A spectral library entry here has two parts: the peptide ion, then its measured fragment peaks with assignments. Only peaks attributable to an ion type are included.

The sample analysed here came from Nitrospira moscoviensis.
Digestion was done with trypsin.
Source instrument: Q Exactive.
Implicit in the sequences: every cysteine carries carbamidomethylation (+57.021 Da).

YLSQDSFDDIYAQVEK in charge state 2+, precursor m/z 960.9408
136.075 999 Imm-Y
147.112 219 y(1)
201.121 125 int. LS
216.097 321 int. SQ
249.158 965 a(2)
258.143 203 y(2)-H2O
277.154 375 b(2)
331.122 231 int. SQD
363.166 135 int. YAQ
375.221 286 y(3)
503.282 216 y(4)
574.318 416 y(5)
737.384 359 y(6)
850.462 169 y(7)
1080.519 178 y(9)
1429.628 161 y(12)
Confidence in the match: 0.99

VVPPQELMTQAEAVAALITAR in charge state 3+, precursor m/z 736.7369
155.081 49 int. TA-H2O
158.091 71 y(1)-NH3
171.111 94 int. AV
171.148 250 a(2)
173.091 61 int. TA
175.118 267 y(1)
199.143 183 b(2)
201.086 257 int. AE
212.102 91 int. TQ-H2O
215.138 105 int. IT
226.117 56 int. PQ
230.112 140 int. TQ
242.149 68 int. AVA
243.132 67 int. EL
246.154 100 y(2)
256.165 57 int. AAL
272.122 97 int. AEA
311.134 39 int. QAE-H2O
313.186 46 int. AVAA
323.169 65 int. PPQ
329.144 64 int. QAE
330.176 93 y(3)-NH3
347.201 229 y(3)
430.191 75 int. TQAE
452.212 171 int. PPQE
460.285 417 y(4)
468.244 42 int. PQEL
565.296 266 int. PPQEL
573.370 358 y(5)
644.405 598 y(6)
696.334 359 int. PPQELM
715.442 999 y(7)
763.434 59 b(7)
814.513 349 y(8)
885.548 300 y(9)
894.470 62 b(8)
995.520 39 b(9)
1005.528 50 y(19) 2+
1014.589 160 y(10)
1085.624 114 y(11)
1314.741 40 y(13)
Confidence in the match: 0.99